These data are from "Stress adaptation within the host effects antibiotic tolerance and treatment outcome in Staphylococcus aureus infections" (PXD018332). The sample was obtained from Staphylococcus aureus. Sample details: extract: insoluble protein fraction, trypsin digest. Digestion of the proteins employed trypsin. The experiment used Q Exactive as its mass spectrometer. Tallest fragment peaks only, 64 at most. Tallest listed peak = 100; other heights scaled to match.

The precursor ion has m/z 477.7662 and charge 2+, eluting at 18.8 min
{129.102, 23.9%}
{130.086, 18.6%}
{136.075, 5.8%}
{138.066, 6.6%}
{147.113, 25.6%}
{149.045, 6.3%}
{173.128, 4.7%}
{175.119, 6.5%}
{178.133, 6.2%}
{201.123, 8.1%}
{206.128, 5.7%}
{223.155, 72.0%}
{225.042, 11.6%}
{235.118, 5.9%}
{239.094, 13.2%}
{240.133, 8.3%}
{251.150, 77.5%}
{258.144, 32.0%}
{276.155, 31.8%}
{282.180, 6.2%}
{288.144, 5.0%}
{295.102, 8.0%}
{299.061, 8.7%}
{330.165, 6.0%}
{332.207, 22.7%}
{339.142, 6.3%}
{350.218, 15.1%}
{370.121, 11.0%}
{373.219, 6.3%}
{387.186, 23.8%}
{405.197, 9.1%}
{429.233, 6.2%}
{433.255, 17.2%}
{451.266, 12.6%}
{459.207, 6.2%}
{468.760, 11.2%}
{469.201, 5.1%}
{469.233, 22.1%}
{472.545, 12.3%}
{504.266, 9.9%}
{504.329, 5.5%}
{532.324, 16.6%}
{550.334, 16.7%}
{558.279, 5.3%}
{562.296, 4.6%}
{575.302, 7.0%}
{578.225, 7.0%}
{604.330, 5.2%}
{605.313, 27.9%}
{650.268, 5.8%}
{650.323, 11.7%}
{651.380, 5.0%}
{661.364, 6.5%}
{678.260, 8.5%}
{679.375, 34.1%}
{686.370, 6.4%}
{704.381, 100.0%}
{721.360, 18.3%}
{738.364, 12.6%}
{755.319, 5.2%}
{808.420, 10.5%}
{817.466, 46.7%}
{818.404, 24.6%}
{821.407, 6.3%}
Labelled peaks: 147.113 = y1 | 276.155 = y2 | 405.197 = y3 | 504.266 = y4 | 605.313 = y5 | 704.381 = y6 | 817.466 = y7 | 251.150 = b2 | 350.218 = b3 | 451.266 = b4 | 550.334 = b5 | 679.375 = b6 | 808.420 = b7 | 129.102 = y1-H2O | 130.086 = y1-NH3 | 258.144 = y2-H2O | 387.186 = y3-H2O | 686.370 = y6-H2O | 332.207 = b3-H2O | 433.255 = b4-H2O | 532.324 = b5-H2O | 661.364 = b6-H2O | 223.155 = a2 | 651.380 = a6 | 468.760 = precursor-H2O^2+ | 173.128 = int(VT-CO) | 201.123 = int(VT) | 330.165 = int(TVE) | 429.233 = int(VTVE) | 459.207 = int(TVEE)
Interpretation: HLVTVEEK
Confidence: very high, 99%
Modifications: none | Chemical formula: C42H71N11O14 | Mass error: -0.4 ppm | Bond coverage: 7 of 7 | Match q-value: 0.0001 | Taxon: Staphylococcus aureus | Measured neutral mass: 953.518 Da | Order not shown by the fragments: none